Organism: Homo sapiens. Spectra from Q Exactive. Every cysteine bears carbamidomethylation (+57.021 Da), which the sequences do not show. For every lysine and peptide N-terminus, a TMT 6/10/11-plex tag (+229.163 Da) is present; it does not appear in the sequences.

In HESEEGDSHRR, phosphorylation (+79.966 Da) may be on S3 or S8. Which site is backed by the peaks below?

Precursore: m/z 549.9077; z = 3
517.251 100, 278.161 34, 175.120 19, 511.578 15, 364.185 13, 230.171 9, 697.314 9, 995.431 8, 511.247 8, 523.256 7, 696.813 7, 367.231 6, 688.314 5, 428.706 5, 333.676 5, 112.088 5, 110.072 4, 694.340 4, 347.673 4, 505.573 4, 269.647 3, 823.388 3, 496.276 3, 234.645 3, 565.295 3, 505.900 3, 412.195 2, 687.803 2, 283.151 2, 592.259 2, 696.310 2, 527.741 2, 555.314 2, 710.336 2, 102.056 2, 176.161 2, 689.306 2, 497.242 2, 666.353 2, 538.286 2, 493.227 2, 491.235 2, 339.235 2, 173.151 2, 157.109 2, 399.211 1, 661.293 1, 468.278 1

Judged by y4^2+ at 278.161, y6^2+ at 364.185 and y7^2+ at 428.706, the fit is to S3 and not to S8. The modified residue is S3: HES[+79.9663]EEGDSHRR.

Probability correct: 99%
Identified fragments:
ion	m/z
E immonium	102.06
H immonium	110.07
R-NH3 immonium	112.09
y1-H2O	157.11
y1	175.12
intact tag	230.17
y3^2+	234.65
y4-NH3^2+	269.65
y4^2+	278.16
b3-H3PO4^2+	283.15
a1	339.24
b4-H3PO4^2+	347.67
y6^2+	364.19
b1	367.23
b5-H3PO4^2+	412.20
y7^2+	428.71
y3	468.28
y8^2+	493.23
b2	496.28
precursor-H3PO4^3+	517.25
y9-H3PO4^2+	527.74
y4-NH3	538.29
y4	555.31
b3-H3PO4	565.30
y10-H3PO4^2+	592.26
b10-H3PO4^2+	688.31
b4-H3PO4	694.34
y6-NH3	710.34
b5-H3PO4	823.39
b7-H3PO4	995.43